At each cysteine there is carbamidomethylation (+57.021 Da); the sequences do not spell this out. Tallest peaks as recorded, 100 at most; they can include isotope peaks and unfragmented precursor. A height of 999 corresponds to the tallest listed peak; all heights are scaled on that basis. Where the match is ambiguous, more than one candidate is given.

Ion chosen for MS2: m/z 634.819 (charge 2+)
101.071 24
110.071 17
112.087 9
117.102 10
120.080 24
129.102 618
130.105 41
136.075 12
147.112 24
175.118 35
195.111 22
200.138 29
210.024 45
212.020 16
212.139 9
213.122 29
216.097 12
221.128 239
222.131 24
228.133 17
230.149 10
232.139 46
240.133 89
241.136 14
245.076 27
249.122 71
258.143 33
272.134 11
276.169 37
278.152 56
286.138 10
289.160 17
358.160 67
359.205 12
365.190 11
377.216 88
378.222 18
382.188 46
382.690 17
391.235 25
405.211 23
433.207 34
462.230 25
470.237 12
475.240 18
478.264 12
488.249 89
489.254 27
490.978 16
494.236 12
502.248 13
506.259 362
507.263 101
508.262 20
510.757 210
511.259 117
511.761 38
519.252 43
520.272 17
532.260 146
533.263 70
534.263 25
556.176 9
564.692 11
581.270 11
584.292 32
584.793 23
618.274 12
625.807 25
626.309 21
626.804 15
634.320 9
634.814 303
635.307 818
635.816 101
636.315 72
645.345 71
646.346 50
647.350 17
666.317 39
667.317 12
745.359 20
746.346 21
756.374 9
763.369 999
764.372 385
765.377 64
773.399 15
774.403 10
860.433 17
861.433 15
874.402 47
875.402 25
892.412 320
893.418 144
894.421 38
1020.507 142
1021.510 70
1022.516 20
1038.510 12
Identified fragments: 175.12 (y1 +R), 232.14 (y2 +G), 462.23 (y4 +TE), 519.25 (y5 +G), 666.32 (y6 +F), 763.37 (y7 +P), 382.19 (y7²⁺), 892.41 (y8 +E), 1020.51 (y9 +K), 510.76 (y9²⁺), 584.29 (y10²⁺ +F), 249.12 (b2 +TF), 377.22 (b3 +K), 506.26 (b4 +E), 745.36 (y7-H2O), 746.35 (y7-NH3), 874.40 (y8-H2O), 502.25 (y9-NH3²⁺), 359.21 (b3-H2O), 488.25 (b4-H2O), 221.13 (a2), 478.26 (a4), 625.81 (p-H2O²⁺), 634.81 (p²⁺), 230.15 (KE-CO internal), 240.13 (KE-H2O internal), 258.14 (KE internal), 276.17 (FK internal), 405.21 (FKE internal), 112.09 (Imm-R-NH3), 120.08 (Imm-F), 222.13 (a2 M+1), 241.14 (KE-H2O internal M+1), 378.22 (b3 M+1), 382.69 (y7²⁺ M+1), 489.25 (b4-H2O M+1), 507.26 (b4 M+1), 508.26 (b4 M+2), 511.26 (y9²⁺ M+1), 511.76 (y9²⁺ M+2), 584.79 (y10²⁺ M+1), 626.31 (p-H2O²⁺ M+1), 667.32 (y6 M+1), 764.37 (y7 M+1), 765.38 (y7 M+2), 875.40 (y8-H2O M+1), 893.42 (y8 M+1), 894.42 (y8 M+2), 1021.51 (y9 M+1), 1022.52 (y9 M+2)
Assignment: TFKEPFGTEGR (prob. 0.99)
Modifications: none | Chemical formula: C57H85N15O18 | Calculated monoisotopic mass: 1267.6197 Da | Explained intensity: 63% | Backbone bonds with an ion: 9 of 10 | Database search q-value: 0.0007 | Protein: Glucose-6-phosphate 1-dehydrogenase (G6PD, P11413) | Residues: 236-246 | Precursor neutral mass: 1267.623 Da | Specificity: one end was not made by the enzyme | Order taken from the database: T8-E9

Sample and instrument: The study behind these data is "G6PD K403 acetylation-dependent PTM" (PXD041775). Sample from Homo sapiens. The sample: strain: HEK293T; material: immunoprecipitated Flag-tagged G6PD (gel band); extract: anti-Flag immunoprecipitation, in-gel tryptic digest. Digestion was done with trypsin. Mass spectrometer: Q Exactive. Fragmentation method: HCD.